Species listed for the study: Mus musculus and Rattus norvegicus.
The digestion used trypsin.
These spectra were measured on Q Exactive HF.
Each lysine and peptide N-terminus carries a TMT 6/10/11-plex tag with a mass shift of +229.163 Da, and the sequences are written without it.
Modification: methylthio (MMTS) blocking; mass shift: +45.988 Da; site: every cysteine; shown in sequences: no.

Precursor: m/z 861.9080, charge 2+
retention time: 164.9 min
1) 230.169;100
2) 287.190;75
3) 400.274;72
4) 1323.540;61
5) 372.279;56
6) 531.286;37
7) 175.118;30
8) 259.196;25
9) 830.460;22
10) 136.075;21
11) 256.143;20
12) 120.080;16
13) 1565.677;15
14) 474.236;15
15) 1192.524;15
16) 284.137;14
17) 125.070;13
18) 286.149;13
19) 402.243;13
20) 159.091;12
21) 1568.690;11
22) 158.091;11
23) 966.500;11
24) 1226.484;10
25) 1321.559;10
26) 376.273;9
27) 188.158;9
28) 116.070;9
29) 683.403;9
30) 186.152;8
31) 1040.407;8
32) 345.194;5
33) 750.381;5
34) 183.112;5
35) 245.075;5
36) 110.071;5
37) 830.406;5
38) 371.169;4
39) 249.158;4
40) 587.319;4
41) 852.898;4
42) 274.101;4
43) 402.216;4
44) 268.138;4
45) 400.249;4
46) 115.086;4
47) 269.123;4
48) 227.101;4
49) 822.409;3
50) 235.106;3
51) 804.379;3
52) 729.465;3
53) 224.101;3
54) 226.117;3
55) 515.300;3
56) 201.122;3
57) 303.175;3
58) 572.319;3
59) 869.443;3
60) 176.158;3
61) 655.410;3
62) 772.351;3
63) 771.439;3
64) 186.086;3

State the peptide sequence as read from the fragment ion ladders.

The precursor ion at m/z 861.9080 carries charge 2+, so its neutral mass is 1721.801 Da.

Here is the y series, read from the C-terminus and starting from water plus a proton (19.018):
y1 175.118: +156.100 = R
y2 303.175: +128.057 = Q
y3 402.243: +99.068 = V
y4 531.286: +129.043 = E
y(n) 804.379: +273.093 = a gap, perhaps S + W
y(n) 1040.407: +236.028 = a gap, perhaps C(+45.99) + S
y(n) 1226.484: +186.077 = W
y(n) 1323.540: +97.056 = P
From: last y ion; to: whole peptide (MH+); difference: 399.27 = a gap, perhaps A + V, or G + L/I, after taking off the terminal +229.16

b ladder (N-terminus first), start = proton (1.007):
b1 287.190: +286.183 = G with the terminal +229.16
b2 400.274: +113.084 = L/I
b4 683.403: +283.129 = a gap, perhaps P + W
b(n) 1192.524: +509.121 = a stretch that the mass alone does not identify
b(n) 1321.559: +129.035 = E
The gap from the last b ion to the whole peptide (MH+, less water) is 383.24, which corresponds to a stretch that the mass alone does not identify

Reading, N- to C-terminus: GLPW{236.028}{273.093}EVQR (unresolved stretches are given as masses). L stands for leucine or isoleucine, which have the same mass.

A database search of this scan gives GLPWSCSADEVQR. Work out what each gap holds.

The gap of 236.028 is SC[Methylthio], calculated 236.029.
The gap of 273.093 is SAD, calculated 273.096.
Calculated mass 1721.807 Da; observed 1721.801 Da.

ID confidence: very high, 99%
What each peak is:
158.091 → y1-NH3
159.091 → W immonium
175.118 → y1
230.169 → cleaved tag
245.075 → int(DE)
256.143 → int(PW-CO)
259.196 → a1
274.101 → int(SAD)
284.137 → int(PW)
286.149 → y2-NH3
287.190 → b1
303.175 → y2
371.169 → int(PWS)
372.279 → a2
400.274 → b2
402.243 → y3
531.286 → y4
655.410 → a4
683.403 → b4
804.379 → y7
852.898 → p-H2O 2+
1040.407 → y9
1192.524 → b9
1226.484 → y10
1321.559 → b10
1323.540 → y11